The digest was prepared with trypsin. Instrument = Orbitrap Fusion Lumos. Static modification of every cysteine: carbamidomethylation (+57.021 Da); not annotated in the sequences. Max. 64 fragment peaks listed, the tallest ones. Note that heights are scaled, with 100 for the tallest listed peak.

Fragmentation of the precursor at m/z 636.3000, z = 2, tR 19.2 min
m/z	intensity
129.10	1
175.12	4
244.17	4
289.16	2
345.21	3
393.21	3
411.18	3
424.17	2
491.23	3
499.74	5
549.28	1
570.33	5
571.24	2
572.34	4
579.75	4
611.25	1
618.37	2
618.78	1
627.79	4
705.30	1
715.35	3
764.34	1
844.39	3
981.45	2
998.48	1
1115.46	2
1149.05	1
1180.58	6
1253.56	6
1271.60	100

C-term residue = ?
Arginine, R.

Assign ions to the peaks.
m/z 175.12: y1
m/z 411.18: b3
m/z 491.23: y8-NH3^2+
m/z 499.74: y8^2+
m/z 571.24: y9-NH3^2+
m/z 579.75: y9^2+
m/z 611.25: b5
m/z 627.79: precursor-NH3^2+
m/z 715.35: y6-NH3
m/z 844.39: y7-NH3
m/z 981.45: y8-NH3
m/z 998.48: y8

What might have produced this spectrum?
LCHEASENRR
Est. probability: 99%

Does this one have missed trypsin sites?
The enzyme failed to cut after R9, giving a count of 1.

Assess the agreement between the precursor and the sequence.
The deviation from the calculated m/z of 636.2991 is +1.4 ppm.

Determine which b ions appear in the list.
b3 and b5.

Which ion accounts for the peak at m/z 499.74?
The peak at m/z 499.74 is assigned to y8^2+, which represents the last 8 residues (HEASENRR), charge 2+.